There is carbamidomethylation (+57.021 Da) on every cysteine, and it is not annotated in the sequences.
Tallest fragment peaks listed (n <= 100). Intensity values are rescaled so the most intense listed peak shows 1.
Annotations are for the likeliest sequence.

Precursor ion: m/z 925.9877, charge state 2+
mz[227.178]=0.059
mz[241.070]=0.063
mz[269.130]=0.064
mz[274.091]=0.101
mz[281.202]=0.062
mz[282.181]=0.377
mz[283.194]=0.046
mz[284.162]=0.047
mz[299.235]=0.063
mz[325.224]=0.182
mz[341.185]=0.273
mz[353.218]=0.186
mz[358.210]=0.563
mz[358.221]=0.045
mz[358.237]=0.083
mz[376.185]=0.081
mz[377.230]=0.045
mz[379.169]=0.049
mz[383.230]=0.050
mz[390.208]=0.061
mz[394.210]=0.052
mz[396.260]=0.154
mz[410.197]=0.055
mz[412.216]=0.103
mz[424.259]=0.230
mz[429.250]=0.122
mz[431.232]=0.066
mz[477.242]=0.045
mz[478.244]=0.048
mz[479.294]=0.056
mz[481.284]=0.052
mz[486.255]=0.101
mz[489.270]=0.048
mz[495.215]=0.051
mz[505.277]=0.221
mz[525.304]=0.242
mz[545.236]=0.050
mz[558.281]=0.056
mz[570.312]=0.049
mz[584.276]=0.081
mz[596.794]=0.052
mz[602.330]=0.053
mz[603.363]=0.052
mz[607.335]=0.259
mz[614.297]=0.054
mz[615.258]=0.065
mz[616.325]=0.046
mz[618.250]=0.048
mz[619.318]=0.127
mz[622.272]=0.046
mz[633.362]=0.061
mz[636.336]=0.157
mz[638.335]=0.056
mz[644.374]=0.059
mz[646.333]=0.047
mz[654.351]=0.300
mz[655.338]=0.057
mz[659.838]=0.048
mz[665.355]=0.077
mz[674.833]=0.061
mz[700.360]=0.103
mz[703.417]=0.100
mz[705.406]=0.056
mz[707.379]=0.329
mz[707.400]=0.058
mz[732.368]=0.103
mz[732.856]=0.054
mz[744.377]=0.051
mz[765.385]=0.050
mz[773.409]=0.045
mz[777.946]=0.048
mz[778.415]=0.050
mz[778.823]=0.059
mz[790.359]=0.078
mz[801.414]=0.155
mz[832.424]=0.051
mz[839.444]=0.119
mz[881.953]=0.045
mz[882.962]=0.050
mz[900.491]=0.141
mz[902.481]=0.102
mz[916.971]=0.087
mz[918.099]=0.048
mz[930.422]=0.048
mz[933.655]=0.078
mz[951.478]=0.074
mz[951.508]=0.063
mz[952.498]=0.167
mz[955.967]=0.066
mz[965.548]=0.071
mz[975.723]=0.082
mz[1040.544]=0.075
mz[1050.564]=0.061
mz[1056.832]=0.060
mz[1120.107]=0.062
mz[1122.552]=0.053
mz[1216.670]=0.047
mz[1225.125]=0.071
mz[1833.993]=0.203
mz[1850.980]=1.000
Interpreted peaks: 358.210 is y3; 505.277 is y4; 707.379 is y6; 951.508 is y8; 1050.564 is y9; 282.181 is b3; 353.218 is b4; 424.259 is b5; 525.304 is b6; 654.351 is b7; 801.414 is b8; 900.491 is b9; 341.185 is y3-NH3; 655.338 is y11-NH3²⁺; 636.336 is b7-H2O; 325.224 is a4; 396.260 is a5; 916.971 is prec-H2O²⁺; 1850.980 is prec; 376.185 is internal-EFV; 489.270 is internal-EFVL
Top hit: PALAATEFVLMTTFPNK
How sure: confident
Monoisotopic mass: 1849.9648 Da
Precursor error: -2.1 ppm
Intensity explained: 47%
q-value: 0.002
Neutral mass: 1849.961 Da
Order not shown by the fragments: P1-L3, L10-M11, P15-K17

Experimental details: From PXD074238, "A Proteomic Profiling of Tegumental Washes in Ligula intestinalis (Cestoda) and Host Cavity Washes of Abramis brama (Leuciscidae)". The sample: extract: PBS wash with protease inhibitors. Digest: trypsin. The instrument was timsTOF Pro.